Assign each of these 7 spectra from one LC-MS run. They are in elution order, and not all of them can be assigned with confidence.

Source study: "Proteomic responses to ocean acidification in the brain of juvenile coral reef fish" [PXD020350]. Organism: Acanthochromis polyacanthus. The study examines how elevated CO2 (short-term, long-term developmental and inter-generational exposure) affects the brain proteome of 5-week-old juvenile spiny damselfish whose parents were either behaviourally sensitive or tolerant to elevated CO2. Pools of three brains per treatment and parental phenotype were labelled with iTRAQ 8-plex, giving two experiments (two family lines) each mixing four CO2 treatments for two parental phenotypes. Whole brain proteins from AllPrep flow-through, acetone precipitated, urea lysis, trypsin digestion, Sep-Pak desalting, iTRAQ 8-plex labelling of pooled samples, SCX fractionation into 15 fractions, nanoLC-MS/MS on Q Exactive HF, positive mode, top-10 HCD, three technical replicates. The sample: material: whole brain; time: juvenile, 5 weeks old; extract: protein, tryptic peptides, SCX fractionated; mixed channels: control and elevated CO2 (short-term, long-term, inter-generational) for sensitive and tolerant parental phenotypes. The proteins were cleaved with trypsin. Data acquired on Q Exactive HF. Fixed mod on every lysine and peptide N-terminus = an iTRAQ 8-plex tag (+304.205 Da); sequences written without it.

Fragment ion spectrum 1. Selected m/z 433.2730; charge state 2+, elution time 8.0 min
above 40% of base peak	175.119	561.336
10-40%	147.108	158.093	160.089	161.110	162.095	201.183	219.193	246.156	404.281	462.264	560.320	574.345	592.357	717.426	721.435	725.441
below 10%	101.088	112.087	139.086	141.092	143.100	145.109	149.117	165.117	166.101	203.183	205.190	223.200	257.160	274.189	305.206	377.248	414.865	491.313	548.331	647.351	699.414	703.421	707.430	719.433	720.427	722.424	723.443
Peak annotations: none
Peptide candidates: unknown

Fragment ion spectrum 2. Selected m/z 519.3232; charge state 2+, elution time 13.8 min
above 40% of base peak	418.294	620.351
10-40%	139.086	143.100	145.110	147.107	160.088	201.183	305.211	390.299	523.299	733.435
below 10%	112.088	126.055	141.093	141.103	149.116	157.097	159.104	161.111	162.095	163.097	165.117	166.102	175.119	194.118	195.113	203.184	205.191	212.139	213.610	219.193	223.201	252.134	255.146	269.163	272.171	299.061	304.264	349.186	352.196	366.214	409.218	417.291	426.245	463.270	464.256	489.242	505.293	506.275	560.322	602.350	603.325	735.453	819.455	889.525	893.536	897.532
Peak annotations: 175.119 y1 +R, 272.171 y2 +P, 426.245 y4 +PG, 523.299 y5 +P, 620.351 y6 +P, 418.294 b1 +I, 255.146 y2-NH3, 409.218 y4-NH3, 506.275 y5-NH3, 603.325 y6-NH3, 390.299 a1, 195.113 internal PP, 252.134 internal PPG, 349.186 internal PPPG, 112.088 imm(R-NH3), 305.211 cleaved tag
Peptide candidates:
1) IPPPGPR, probability 0.85
2) anything else, probability 0.15
Molecular formula: C41[13C]7H80N13[15N]O11
Matched intensity: 52%
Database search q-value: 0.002
Source protein: NADH dehydrogenase [ubiquinone] flavoprotein 2, mitochondrial (A0A3Q1G5B7)
Order not fixed by the main ion series: P4-G5

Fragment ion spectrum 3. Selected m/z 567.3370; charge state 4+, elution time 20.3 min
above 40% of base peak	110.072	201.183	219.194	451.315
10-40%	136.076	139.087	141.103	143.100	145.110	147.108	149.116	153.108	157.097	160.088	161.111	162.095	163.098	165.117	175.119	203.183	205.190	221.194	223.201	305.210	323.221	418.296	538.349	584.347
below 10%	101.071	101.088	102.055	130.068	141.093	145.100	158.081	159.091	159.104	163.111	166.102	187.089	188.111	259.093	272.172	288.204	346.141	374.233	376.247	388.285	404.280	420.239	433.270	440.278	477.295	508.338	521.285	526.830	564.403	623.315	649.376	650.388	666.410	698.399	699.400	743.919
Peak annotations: none
Peptide candidates: unidentified

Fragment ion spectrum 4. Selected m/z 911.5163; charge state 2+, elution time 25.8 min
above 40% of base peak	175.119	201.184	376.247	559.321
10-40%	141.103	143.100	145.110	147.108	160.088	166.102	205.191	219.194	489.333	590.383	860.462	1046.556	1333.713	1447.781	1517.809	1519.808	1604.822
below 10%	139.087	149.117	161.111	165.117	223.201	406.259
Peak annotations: 175.119 y1 +R, 559.321 y5, 860.462 y8 +ATE, 1046.556 y10 +SV, 1333.713 y13 +TSV, 376.247 b1 +A, 489.333 b2 +L, 590.383 b3 +T
Peptide candidates:
1) ALTSVSVATEPISSR, probability 0.90
Molecular formula: C71[13C]7H136N21[15N]O27
Matched intensity: 48%
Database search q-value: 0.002
Source protein: Cortactin-binding protein 2 (A0A3Q1ETH7)
Order not fixed by the main ion series: S4-V5, S6-V7, A8-E10, P11-S14

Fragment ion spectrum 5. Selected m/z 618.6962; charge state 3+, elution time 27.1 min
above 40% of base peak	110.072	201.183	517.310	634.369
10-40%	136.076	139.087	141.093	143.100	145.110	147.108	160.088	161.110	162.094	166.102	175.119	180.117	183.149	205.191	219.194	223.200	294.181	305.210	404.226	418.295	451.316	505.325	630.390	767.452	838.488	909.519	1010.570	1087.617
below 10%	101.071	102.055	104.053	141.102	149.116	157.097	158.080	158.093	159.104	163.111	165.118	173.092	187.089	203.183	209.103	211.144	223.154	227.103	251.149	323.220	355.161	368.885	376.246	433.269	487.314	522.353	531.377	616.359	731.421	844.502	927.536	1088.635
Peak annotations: none
Peptide candidates: not identified

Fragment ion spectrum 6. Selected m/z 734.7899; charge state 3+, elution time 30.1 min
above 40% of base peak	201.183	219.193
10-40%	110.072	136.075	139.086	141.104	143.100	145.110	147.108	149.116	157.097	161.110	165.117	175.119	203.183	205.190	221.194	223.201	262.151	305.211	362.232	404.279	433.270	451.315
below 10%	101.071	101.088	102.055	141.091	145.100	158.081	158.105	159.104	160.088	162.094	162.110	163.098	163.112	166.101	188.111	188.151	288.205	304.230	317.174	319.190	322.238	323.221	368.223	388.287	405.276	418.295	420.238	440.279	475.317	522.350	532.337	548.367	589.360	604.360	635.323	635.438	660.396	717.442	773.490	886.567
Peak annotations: none
Peptide candidates: no confident match

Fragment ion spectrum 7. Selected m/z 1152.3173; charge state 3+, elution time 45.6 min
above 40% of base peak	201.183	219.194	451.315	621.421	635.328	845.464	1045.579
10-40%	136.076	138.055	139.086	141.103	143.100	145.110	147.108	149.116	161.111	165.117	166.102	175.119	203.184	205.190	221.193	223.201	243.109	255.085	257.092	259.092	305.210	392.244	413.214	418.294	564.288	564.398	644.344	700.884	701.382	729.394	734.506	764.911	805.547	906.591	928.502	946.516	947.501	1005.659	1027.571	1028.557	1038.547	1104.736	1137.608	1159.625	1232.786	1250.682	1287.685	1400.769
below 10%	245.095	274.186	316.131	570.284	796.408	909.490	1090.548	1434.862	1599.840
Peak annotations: none
Peptide candidates: unassigned